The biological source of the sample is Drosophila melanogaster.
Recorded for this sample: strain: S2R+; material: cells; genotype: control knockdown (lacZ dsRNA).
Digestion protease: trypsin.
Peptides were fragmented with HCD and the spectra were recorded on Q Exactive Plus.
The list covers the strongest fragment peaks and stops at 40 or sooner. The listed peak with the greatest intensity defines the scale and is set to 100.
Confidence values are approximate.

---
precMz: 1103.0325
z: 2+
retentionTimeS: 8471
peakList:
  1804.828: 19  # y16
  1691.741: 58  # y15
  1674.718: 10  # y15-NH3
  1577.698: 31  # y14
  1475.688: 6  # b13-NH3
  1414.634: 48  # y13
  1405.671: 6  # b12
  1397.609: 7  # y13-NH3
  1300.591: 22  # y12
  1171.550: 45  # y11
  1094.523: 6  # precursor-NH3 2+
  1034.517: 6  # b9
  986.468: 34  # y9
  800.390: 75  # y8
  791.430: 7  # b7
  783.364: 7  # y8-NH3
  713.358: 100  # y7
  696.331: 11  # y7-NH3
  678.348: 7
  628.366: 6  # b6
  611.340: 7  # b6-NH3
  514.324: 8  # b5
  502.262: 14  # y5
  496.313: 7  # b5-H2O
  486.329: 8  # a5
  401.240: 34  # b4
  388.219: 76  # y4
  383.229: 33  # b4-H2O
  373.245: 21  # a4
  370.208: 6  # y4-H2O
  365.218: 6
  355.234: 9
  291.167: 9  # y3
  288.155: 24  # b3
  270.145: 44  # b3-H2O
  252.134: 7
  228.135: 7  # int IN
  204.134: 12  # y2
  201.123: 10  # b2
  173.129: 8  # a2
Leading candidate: ISSIINYNEGQWSPNNPSGK (confidence 0.99)
Calculated monoisotopic mass: 2204.0498 Da
Precursor mass error: +0.3 ppm
Intensity explained: 97%
Bond coverage: 15 of 19
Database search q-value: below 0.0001
Protein: Eukaryotic translation initiation factor 4G1, isoform B (eIF4G1, A8DZ29)
Location: 852-871
Species: Drosophila melanogaster
Observed mass: 2204.050 Da